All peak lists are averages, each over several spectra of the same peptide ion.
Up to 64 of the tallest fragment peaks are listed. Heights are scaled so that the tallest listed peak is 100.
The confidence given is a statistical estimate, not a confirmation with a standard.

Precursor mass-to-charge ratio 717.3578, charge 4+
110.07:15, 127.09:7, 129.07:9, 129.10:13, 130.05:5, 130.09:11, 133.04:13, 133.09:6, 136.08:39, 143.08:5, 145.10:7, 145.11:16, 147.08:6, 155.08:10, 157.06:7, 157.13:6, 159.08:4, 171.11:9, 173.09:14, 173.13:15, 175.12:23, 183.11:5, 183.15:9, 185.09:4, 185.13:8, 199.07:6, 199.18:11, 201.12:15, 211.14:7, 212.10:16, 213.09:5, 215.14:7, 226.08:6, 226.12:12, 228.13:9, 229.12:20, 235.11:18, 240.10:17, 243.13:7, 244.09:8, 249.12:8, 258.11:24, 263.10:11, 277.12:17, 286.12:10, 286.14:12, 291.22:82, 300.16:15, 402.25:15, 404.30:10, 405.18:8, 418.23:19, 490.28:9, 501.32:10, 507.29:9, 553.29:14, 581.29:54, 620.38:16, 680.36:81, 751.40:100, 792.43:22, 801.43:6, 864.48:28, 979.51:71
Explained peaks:
| m/z | ion |
|---|---|
| 751.40 | b5 |
| 291.22 | y1 |
| 680.36 | b4 |
| 979.51 | b7 |
| 581.29 | b3 |
| 136.08 | imm(Y) |
| 864.48 | b6 |
| 258.11 | internal-EQ |
| 229.12 | internal-LD |
| 418.23 | b2 |
| 235.11 | internal-DF-CO |
| 240.10 | internal-EQ-H2O |
| 277.12 | internal-FE |
| 145.11 | intact tag |
| 620.38 | y4 |
| 201.12 | internal-TV |
| 300.16 | internal-ALD |
| 402.25 | y2-H2O |
| 173.13 | internal-TV-CO |
| 173.09 | internal-AT |
| 553.29 | a3 |
| 133.04 | imm(C(cam)) |
| 263.10 | internal-DF |
| 155.08 | internal-AT-H2O |
| 171.11 | internal-VA |
| 249.12 | internal-FE-CO |
| 185.13 | internal-AL |
| 405.18 | internal-FEQ |
| 215.14 | internal-LE-CO |
| 243.13 | internal-LE |
| 145.10 | internal-AT-CO |
| 157.13 | internal-AL-CO |
| 183.11 | internal-TV-H2O |
| 159.08 | internal-AS |
Sequence: (itraq4)-LC(cam)YVALDFEQEMATVASSSSLEK(itraq4)
Posterior probability: 90%
Formula: C119[13C]6H200N28[15N]2O42S2
Matched intensity: 73%
Order not shown by the fragments: L1-C2, F8-S19, S20-E22

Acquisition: This sample is of Plasmodium falciparum origin. The technique used to fragment the peptides was HCD.